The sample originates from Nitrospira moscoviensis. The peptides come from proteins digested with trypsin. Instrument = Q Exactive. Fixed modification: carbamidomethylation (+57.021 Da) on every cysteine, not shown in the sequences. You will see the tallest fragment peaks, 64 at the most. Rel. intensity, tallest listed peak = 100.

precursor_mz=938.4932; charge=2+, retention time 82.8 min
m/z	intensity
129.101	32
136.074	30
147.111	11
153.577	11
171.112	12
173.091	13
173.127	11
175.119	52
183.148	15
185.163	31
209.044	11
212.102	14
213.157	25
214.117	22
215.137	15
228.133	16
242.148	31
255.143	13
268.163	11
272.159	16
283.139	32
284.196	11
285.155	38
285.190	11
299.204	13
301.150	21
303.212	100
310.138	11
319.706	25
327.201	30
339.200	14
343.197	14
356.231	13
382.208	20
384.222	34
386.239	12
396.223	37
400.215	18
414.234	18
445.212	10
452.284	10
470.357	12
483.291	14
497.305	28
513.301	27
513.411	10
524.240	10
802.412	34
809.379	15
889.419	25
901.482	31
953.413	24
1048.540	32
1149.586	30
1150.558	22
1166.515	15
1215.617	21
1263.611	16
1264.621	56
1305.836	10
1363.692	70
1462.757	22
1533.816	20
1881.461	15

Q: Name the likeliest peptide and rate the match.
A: GAITAVVDTFVGNVGGDKR
Estimated probability: 0.99

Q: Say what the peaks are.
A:
y1 175.119
internal VGG 214.117
b3 242.148
internal TAV 272.159
internal GDK 301.150
y2 303.212
b4 343.197
a5 386.239
b5-H2O 396.223
b5 414.234
b6 513.301
y8 802.412
y9 901.482
y10 1048.540
y11 1149.586
y12 1264.621
y13 1363.692
y14 1462.757

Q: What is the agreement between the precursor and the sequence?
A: Since the calculated m/z is 938.4998, the error works out to -7.0 ppm.

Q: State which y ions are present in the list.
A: y1, y2, y8, y9, y10, y11, y12, y13 and y14.

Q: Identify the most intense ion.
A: Assignment for m/z 303.212: y2, i.e. the last 2 residues (KR), charge 1+.

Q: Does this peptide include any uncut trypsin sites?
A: 1, C-terminal to K18.